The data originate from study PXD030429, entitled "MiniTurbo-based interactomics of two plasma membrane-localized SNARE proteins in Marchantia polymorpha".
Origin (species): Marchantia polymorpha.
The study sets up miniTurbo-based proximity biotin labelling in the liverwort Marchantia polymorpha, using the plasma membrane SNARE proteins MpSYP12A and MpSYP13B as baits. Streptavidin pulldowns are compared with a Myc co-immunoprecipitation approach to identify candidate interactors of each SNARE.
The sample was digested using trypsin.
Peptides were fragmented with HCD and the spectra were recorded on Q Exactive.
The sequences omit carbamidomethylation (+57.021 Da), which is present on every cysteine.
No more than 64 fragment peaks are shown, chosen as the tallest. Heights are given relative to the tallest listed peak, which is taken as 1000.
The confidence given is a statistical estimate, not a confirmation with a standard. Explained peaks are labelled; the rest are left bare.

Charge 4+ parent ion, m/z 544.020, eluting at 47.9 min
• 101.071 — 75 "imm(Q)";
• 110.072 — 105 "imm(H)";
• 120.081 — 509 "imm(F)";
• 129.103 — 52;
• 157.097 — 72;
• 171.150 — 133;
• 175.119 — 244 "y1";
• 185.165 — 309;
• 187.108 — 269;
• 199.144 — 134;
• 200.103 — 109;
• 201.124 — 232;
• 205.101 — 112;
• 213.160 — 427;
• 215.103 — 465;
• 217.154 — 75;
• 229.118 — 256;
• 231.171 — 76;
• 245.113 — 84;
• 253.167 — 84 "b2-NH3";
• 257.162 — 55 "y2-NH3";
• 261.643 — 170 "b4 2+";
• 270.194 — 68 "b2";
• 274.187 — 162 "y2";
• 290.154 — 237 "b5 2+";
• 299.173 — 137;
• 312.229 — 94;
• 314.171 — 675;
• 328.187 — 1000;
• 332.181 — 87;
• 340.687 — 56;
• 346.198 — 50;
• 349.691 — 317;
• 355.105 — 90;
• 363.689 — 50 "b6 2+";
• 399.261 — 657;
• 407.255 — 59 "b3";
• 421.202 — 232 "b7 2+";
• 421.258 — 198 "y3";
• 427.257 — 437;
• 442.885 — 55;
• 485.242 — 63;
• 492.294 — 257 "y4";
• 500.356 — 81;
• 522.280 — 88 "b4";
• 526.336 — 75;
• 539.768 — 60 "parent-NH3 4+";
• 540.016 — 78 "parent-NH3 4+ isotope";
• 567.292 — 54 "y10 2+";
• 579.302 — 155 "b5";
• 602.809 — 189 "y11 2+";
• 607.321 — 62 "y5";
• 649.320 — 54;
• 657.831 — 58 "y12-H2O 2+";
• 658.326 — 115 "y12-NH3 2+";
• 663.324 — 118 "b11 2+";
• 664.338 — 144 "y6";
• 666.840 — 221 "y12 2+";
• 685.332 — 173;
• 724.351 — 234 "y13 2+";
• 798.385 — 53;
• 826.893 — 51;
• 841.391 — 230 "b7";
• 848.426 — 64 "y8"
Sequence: LRHDGFDQAREPSGDAFVR
Certainty: near certain, 99%
Theoretical neutral mass: 2172.0461 Da
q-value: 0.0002